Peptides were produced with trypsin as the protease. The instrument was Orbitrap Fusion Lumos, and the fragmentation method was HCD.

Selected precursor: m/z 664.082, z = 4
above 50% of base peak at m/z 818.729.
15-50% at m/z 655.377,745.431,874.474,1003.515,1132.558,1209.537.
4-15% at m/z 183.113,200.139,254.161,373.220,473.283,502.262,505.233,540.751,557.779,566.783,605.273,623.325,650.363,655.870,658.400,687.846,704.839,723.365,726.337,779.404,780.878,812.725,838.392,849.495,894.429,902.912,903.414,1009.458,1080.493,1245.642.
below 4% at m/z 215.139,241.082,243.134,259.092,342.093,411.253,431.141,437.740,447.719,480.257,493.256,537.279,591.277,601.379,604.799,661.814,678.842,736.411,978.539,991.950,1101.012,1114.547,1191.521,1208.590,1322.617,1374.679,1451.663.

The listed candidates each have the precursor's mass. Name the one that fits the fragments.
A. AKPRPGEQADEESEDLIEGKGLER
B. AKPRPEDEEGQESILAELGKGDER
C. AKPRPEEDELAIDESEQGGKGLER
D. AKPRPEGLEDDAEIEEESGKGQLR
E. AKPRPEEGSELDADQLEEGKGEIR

D. Count the b and y ions that match: 4 for A, 3 for B, 3 for C, 28 for D and 3 for E.

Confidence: 99%
Peaks accounted for: y4 at 473.283; y5 +K at 601.379; y6 +G at 658.400; y7 +S at 745.431; y7++ at 373.220; y8 +E at 874.474; y8++ at 437.740; y9 +E at 1003.515; y9++ at 502.262; y10 +E at 1132.558; y10++ at 566.783; y11 +I at 1245.642; y11++ at 623.325; y12 +E at 1374.679; y12++ at 687.846; y13++ +A at 723.365; y14++ +D at 780.878; y15++ +D at 838.392; y16++ +E at 902.912; y20++ at 1101.012; y22+++ +PR at 818.729; b2 +AK at 200.139; b7 at 736.411; b8 +L at 849.495; b9 +E at 978.539; b11 +DD at 1208.590; b11++ at 604.799; b13++ +AE at 704.839; y9-H2O++ at 493.256; y10-H2O at 1114.547; y10-H2O++ at 557.779; y12-H2O++ at 678.842; b2-NH3 at 183.113; int LE-CO at 215.139; int EE-H2O at 241.082; int LE at 243.134; int PR at 254.161; int EE at 259.092; int EDDA at 431.141; int PRPE at 480.257; int PRPEG at 537.279; int PRPEGL at 650.363; y16++ 13C at 903.414